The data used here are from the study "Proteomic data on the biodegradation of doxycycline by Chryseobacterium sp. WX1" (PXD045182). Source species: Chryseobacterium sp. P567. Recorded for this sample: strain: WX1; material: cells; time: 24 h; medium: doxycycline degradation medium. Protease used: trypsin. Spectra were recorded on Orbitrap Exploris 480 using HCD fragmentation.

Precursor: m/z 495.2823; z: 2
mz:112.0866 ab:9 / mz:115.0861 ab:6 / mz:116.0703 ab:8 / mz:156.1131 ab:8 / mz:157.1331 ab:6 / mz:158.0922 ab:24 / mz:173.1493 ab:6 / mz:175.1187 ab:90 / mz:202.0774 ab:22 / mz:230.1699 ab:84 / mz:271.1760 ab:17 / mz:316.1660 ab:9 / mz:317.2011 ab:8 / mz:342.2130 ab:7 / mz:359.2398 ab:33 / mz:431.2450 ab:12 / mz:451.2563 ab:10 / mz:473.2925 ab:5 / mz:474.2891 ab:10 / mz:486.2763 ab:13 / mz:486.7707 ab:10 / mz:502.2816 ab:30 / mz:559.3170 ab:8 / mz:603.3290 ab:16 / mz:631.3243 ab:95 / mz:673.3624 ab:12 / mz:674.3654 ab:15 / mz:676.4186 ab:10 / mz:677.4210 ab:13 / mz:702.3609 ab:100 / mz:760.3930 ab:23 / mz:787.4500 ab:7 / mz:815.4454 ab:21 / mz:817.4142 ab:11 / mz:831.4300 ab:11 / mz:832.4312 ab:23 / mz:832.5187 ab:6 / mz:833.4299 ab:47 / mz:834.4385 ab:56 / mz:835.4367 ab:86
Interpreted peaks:
m/z 112.09: immonium R-NH3
m/z 158.09: y1-NH3
m/z 175.12: y1
m/z 230.17: intact tag
m/z 271.18: y2-NH3
m/z 317.20: b1
m/z 342.21: y3-NH3
m/z 359.24: y3
m/z 431.25: b2
m/z 474.29: a3
m/z 486.28: prec-H2O++
m/z 486.77: prec-NH3++
m/z 502.28: b3
m/z 559.32: y5
m/z 603.33: a4
m/z 631.32: b4
m/z 673.36: y6
m/z 674.37: a5
m/z 702.36: b5
m/z 787.45: a6
m/z 815.45: b6
Rank 1: (tmt)-SNAEALR
Match probability: 99%
Molecular formula: C38[13C]4H73N12[15N]O14; Precursor mass error: -0.4 ppm; Cleavages seen: 6 of 6; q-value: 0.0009; Cleavage: one end was not made by the enzyme; Order taken from the database: none